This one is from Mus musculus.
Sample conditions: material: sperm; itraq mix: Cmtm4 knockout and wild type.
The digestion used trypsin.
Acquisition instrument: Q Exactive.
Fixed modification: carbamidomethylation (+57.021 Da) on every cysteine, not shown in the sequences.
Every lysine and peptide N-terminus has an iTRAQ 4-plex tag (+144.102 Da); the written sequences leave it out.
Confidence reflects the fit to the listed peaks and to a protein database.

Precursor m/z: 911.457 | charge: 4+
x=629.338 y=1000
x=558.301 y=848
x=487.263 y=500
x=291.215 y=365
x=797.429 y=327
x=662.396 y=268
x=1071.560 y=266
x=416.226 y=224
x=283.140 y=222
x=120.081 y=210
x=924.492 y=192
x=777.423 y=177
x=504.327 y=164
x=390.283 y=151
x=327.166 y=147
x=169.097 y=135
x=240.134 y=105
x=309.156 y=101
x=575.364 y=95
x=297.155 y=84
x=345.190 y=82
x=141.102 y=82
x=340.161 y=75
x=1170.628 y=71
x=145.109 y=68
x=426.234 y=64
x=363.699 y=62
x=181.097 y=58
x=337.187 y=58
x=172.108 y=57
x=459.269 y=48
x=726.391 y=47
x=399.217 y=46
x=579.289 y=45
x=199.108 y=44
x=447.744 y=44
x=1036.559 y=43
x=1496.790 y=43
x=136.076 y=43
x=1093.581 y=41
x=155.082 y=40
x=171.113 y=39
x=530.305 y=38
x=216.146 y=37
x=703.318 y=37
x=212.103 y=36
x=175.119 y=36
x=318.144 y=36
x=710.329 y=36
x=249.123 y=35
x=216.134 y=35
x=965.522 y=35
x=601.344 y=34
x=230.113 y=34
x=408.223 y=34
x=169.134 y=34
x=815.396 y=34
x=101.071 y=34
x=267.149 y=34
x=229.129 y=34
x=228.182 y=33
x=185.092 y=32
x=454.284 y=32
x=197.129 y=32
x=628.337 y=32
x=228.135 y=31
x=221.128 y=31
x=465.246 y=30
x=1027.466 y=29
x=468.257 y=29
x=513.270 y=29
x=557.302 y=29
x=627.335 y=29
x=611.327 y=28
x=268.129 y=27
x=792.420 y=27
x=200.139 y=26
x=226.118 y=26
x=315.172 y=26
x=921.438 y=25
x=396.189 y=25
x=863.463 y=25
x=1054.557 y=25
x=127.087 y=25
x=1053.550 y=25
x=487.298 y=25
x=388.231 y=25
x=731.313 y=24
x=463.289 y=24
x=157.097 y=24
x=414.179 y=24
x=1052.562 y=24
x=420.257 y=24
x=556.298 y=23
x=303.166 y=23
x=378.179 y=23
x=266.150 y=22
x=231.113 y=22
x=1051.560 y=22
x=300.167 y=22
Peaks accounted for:
101.071: imm. Q
120.081: imm. F
127.087: internal-GP-CO
141.102: internal-AP-CO
145.109: cleaved tag
155.082: internal-GP
157.097: internal-SP-CO
169.097: internal-AP
171.113: internal-PT-CO
181.097: internal-PT-H2O
185.092: internal-SP
199.108: internal-PT
200.139: internal-QV-CO
212.103: internal-GPG
216.146: b1
221.128: internal-FT-CO
226.118: internal-AGP
228.135: internal-QV
230.113: internal-TQ
231.113: internal-FT-H2O
240.134: internal-AAP
249.123: internal-FT
266.150: internal-PAP
283.140: internal-PGQ
291.215: y1
297.155: internal-PAAG
309.156: internal-PTQ-H2O
327.166: internal-PTQ
337.187: internal-APAP
340.161: internal-GPGQ
345.190: b2
378.179: internal-FTF-H2O
388.231: a3
390.283: y2
396.189: internal-FTF
408.223: internal-PAPAA
414.179: internal-PGQM
416.226: b3
426.234: internal-PTQV
459.269: a4
465.246: internal-PAPAAG
487.263: b4
487.298: y3-NH3
504.327: y3
530.305: a5
558.301: b5
575.364: y4
601.344: a6
611.327: b6-H2O
629.338: b6
662.396: y5
726.391: b7
777.423: y6
792.420: y13^2
797.429: b8
924.492: y7
965.522: b10
1036.559: b11
1053.550: y8-H2O
1054.557: y8-H2O M+1
1071.560: y8
1093.581: b12
1170.628: y9
1496.790: y12
Plausible peptides:
#1 AEAAAAPAPAAGPGQMSFTFASPTQVFFDSANVK, almost certain, 99%
Share of listed intensity explained: 86%
Protein: ATP synthase F(1) complex subunit delta, mitochondrial (Atp5f1d, Q9D3D9)
Position in protein: 23-56
Organism: Mus musculus
Precursor neutral mass: 3641.799 Da
Residues the ladder does not order: P9-A10, P13-A21, P23-Q25